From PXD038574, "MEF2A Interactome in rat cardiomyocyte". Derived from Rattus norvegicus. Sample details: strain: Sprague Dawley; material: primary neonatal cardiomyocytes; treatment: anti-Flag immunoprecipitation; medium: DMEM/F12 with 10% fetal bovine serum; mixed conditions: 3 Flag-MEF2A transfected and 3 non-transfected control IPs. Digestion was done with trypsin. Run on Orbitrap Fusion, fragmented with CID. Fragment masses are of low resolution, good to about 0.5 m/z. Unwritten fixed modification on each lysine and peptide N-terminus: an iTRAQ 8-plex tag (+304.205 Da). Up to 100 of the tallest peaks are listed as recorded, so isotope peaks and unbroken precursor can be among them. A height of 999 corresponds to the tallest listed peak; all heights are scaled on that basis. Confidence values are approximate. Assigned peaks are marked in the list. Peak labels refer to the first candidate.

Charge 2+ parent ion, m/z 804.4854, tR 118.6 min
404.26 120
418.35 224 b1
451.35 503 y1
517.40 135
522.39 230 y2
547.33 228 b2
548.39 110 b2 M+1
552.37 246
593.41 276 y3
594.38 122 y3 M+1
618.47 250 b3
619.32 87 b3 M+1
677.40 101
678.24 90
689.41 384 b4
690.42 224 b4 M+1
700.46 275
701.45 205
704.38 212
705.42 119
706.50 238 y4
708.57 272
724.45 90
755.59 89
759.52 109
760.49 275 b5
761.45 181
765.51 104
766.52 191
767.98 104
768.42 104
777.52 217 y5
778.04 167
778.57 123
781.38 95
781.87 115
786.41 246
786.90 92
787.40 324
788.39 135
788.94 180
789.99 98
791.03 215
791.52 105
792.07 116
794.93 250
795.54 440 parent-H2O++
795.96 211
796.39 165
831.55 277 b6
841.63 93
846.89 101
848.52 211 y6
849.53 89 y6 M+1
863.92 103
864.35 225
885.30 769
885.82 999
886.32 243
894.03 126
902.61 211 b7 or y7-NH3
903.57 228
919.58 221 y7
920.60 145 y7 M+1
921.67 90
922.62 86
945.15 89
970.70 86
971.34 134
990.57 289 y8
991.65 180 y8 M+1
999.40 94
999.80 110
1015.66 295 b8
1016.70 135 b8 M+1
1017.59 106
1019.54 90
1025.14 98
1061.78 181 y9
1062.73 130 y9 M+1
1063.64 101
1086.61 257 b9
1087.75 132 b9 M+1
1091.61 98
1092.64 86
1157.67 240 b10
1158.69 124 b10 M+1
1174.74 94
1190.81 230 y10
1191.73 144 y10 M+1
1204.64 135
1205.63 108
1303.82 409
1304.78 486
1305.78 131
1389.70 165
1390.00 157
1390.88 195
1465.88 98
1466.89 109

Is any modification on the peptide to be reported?
Nope.

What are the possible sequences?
{"LEAAAAALAAK": "very strong"}

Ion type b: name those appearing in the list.
b1, b2, b3, b4, b5, b6, b8, b9 and b10.